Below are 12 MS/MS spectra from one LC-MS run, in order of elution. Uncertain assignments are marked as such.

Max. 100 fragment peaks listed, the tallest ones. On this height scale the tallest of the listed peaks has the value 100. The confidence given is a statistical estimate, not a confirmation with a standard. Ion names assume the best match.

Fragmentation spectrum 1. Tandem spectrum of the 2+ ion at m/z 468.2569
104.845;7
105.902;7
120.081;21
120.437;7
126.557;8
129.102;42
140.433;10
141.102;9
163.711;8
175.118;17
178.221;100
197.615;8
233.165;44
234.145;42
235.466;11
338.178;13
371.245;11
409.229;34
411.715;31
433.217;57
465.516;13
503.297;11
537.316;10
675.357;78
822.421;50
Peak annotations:
- y1, 175.118
- y4, 433.217
- y5, 675.357
- y5++, 338.178
- y6, 822.421
- y6++, 411.715
- b3, 503.297
- a2, 233.165
- F immonium, 120.081
Candidate: IFK(gg)SGNR
Confidence: 75%

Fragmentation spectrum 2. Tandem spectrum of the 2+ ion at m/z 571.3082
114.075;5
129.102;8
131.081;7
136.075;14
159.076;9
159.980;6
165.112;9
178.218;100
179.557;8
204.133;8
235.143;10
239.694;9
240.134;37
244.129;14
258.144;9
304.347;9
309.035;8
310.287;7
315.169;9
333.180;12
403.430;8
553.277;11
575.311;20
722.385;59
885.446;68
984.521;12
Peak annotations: no assignments
Candidate: no reliable match

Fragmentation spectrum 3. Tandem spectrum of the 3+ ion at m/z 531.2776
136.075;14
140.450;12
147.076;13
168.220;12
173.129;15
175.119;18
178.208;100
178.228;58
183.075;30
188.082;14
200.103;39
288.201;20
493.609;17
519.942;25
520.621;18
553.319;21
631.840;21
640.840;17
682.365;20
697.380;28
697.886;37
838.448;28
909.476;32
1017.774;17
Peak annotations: no assignments
Candidate: none found

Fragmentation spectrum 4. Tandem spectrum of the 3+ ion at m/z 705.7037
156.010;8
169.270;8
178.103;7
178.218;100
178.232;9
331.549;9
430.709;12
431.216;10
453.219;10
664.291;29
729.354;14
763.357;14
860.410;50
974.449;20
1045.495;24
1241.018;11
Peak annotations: no assignments
Candidate: no confident match

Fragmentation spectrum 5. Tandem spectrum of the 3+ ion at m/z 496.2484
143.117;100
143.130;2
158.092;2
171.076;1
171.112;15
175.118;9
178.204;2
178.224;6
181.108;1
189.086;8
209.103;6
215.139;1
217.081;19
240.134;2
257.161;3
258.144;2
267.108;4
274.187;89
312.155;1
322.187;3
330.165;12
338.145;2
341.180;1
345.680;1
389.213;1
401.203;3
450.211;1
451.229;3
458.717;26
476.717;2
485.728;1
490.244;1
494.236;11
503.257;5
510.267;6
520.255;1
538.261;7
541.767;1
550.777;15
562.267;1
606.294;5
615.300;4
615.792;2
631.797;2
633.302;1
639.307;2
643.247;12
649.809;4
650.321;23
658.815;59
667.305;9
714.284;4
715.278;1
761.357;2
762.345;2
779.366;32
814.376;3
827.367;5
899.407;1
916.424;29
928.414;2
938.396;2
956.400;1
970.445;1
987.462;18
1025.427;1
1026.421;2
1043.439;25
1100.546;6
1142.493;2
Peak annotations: no assignments
Candidate: unassigned

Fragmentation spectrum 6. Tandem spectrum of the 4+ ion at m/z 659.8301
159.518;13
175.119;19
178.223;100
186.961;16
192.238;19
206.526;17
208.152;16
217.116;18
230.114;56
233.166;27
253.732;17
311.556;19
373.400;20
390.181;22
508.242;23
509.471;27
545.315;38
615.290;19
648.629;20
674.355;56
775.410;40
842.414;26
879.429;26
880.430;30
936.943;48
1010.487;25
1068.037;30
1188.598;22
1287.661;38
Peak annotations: no assignments
Candidate: no peptide assigned

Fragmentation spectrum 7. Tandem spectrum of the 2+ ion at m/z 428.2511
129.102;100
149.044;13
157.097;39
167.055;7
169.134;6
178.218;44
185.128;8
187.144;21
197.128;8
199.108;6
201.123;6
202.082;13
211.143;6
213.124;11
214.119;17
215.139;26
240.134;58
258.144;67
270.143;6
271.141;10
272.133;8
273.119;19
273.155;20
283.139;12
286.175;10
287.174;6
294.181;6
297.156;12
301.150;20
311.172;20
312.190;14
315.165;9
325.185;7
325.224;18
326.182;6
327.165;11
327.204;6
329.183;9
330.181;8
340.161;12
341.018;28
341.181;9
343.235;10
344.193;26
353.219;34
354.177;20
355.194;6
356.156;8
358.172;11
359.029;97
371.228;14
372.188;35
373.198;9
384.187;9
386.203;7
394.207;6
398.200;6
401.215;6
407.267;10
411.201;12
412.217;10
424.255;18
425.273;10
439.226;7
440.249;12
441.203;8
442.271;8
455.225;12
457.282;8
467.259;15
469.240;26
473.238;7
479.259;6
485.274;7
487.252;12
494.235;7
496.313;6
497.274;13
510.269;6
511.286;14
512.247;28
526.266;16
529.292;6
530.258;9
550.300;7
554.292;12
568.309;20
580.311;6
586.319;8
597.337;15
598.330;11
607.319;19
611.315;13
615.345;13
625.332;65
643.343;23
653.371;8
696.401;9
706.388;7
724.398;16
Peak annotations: no assignments
Candidate: unidentified

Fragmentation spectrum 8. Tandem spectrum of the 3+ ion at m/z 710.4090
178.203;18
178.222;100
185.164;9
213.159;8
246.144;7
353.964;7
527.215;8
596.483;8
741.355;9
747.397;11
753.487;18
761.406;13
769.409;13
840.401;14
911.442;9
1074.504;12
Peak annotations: no assignments
Candidate: no reliable match

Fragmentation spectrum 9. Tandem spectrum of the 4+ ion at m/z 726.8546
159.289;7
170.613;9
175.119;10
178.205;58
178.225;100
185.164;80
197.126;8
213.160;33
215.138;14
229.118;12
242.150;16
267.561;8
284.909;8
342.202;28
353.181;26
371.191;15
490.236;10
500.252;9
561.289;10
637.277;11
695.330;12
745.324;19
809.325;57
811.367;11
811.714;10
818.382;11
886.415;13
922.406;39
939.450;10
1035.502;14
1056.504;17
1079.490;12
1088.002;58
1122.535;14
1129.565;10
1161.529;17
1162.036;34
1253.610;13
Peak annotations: no assignments
Candidate: unidentified

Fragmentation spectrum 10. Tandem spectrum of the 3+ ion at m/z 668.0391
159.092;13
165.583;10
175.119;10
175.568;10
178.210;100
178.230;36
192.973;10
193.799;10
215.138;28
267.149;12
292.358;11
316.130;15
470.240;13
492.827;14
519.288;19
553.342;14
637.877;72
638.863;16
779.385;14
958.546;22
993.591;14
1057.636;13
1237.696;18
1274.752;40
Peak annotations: no assignments
Candidate: unidentified

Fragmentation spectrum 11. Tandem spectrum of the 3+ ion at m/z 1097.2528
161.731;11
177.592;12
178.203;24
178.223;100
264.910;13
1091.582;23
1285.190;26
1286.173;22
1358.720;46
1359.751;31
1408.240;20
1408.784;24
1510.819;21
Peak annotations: no assignments
Candidate: no peptide assigned

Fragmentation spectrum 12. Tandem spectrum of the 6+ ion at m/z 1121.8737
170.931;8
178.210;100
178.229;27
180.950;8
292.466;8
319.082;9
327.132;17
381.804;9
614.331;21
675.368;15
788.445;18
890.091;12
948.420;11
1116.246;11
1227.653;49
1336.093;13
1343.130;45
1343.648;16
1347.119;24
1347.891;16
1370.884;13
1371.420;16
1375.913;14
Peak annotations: no assignments
Candidate: no reliable match

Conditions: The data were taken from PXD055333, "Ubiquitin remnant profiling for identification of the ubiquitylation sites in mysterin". Organism(s): Homo sapiens. The sample: strain: HEK293T; material: cells; genotype: mysterin wild type overexpression; extract: K-ε-GG ubiquitin remnant peptide enrichment. The peptides result from digestion with trypsin. Mass spectrometer: Orbitrap Fusion Lumos. Fragmentation method: HCD.